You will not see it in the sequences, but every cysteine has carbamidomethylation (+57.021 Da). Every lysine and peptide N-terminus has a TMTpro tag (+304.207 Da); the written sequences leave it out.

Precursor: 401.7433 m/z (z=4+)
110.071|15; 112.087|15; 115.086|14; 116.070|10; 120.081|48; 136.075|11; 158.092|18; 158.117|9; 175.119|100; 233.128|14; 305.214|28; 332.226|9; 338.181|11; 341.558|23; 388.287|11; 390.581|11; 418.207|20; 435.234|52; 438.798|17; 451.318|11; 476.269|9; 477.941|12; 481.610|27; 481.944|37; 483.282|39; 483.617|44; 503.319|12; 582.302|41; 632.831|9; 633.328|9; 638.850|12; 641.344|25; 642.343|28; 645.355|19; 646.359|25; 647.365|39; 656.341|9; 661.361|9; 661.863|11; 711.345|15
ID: RKEFPYR - firm, 99%
Formula: C62[13C]14H120N16[15N]4O17 | Mass error: -3.1 ppm | Bonds covered: 5 of 6 | Protein: Complement C5 (C5, P01031) | Residues: 956-962 | Organism: Homo sapiens
Ion assignments:
y1	175.119
y2	338.181
y3	435.234
y4	582.302
y5	711.345
b3^3+	341.558
b4^3+	390.581
y1-NH3	158.092
y3-NH3	418.207
b2-NH3^2+	438.798
b3-NH3^2+	503.319
immonium R-NH3	112.087
immonium F	120.081
immonium Y	136.075
whole tag	305.214

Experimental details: Source species: Homo sapiens. Proteolysis: trypsin. Acquisition details: instrument Orbitrap Exploris 480, fragmentation HCD.